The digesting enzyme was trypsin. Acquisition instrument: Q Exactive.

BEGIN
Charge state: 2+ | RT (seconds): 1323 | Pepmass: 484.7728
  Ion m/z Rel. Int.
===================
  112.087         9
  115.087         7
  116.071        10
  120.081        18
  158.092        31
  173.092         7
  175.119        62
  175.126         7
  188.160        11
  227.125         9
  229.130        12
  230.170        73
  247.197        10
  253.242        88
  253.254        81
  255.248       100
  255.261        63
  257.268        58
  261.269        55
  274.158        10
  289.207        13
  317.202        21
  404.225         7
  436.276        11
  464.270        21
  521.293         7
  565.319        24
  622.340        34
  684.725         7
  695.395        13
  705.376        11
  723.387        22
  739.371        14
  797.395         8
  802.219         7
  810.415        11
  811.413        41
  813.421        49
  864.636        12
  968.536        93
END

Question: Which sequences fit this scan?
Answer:
1. (+229.16)-SFTGTAR | high

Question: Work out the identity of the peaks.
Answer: 112.087 R-NH3 immonium, 120.081 F immonium, 158.092 y1-NH3, 175.119 y1, 229.130 y2-NH3, 230.170 whole tag, 289.207 a1, 317.202 b1, 404.225 y4, 436.276 a2, 464.270 b2, 565.319 b3, 622.340 b4, 695.395 a5, 705.376 b5-H2O, 723.387 b5, 968.536 precursor

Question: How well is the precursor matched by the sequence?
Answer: Error in ppm: +2.1 (calculated m/z 484.7718).

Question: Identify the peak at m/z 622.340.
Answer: The signal at m/z 622.340 corresponds to b4, namely the first 4 residues (SFTG), charge 1+.

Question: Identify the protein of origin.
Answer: Uncharacterized protein (KIW84_020804, A0A9D5B4K5, Pisum sativum), residues 194 to 200; the same sequence is also encoded elsewhere (other genes: 1).